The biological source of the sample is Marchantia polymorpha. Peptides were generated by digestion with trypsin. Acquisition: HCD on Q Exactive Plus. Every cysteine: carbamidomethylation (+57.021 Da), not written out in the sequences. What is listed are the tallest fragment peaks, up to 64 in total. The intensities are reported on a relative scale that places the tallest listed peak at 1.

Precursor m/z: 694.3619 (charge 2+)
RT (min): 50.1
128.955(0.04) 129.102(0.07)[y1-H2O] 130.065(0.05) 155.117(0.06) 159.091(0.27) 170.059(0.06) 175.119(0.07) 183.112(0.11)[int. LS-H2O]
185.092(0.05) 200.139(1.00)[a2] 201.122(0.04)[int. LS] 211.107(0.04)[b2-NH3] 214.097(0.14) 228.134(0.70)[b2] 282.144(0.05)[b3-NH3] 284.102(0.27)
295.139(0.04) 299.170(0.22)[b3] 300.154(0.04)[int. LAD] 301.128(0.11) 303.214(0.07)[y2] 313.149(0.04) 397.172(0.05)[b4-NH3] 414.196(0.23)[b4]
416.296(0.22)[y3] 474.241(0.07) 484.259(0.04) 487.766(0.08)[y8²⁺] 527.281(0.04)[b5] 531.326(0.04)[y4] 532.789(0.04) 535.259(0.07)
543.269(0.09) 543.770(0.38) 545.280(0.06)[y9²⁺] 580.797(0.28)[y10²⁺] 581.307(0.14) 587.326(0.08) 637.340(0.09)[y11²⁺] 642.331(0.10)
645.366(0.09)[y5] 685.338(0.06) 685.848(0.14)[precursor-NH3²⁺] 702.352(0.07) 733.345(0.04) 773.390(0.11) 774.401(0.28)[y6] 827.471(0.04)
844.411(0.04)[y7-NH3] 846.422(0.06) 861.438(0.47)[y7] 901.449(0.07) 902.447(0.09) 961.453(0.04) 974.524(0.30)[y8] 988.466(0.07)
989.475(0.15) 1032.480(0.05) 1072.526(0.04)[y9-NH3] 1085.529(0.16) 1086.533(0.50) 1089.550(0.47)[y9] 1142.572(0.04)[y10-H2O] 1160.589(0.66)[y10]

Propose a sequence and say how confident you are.
NLADLSENDIRK - 0.99
Apparently also in the isolation window: WNPSQADINANR (2+, m/z 693.33): y1 175.119, b2 301.128, y4 474.241, y5 587.326, y6 702.352, y7 773.390, y8 901.449, y10 1085.529